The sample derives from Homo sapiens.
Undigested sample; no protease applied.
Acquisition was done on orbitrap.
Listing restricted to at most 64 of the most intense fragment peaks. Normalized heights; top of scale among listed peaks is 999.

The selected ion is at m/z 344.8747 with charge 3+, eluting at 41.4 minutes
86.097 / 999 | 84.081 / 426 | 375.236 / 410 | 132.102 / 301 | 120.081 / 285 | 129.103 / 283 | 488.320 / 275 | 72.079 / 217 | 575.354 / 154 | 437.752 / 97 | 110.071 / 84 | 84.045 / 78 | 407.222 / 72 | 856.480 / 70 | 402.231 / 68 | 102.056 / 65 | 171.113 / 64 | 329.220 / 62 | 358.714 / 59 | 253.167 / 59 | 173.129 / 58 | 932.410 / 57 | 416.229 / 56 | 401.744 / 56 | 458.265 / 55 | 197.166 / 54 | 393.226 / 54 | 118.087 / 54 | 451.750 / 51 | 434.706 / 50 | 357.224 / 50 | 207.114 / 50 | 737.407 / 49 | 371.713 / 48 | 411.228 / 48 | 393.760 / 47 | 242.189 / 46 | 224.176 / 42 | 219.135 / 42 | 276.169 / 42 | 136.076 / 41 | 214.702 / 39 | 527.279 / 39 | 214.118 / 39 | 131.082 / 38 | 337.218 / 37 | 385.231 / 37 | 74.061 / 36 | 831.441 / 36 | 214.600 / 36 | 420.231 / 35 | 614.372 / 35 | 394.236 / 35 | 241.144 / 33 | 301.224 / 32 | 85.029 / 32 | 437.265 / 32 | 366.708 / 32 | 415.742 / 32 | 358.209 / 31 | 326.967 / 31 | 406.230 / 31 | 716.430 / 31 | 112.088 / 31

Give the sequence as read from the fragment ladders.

Neutral mass 1031.602 Da (precursor m/z 344.8747, 3+).

y series | from C-terminus | start H2O + H+ (19.018):
y1 118.087: +99.069 = V
y2 219.135: +101.048 = T
y3 375.236: +156.101 = R
y4 488.320: +113.084 = L/I
y5 575.354: +87.034 = S
Spacing between the final y ion and MH+: 457.26 = a gap, not read here

b ions, from the N-terminus, starting at a proton (1.007):
b2 242.189: +241.182 = a gap (could be K + L/I, in either order)
b3 329.220: +87.031 = S
b4 458.265: +129.045 = E

Partial sequence: <241.182>SESLRTV. Leu and Ile weigh the same, so both are written L.

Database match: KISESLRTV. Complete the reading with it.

The gap of 241.182 is KI, calculated 241.179.
Calculated mass 1031.598 Da; observed 1031.602 Da.

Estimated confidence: 99%
Annotated peaks: imm. T = 74.061; imm. E-H2O = 84.045; imm. K-NH3 = 84.081; imm. L/I = 86.097; imm. E = 102.056; imm. R-NH3 = 112.088; y1 = 118.087; y2 = 219.135; b2-H2O = 224.176; b2 = 242.189; a3 = 301.224; b3 = 329.220; y3-H2O = 357.224; y3-NH3 = 358.209; y3 = 375.236; b4 = 458.265; y4 = 488.320; b5-H2O = 527.279; y5 = 575.354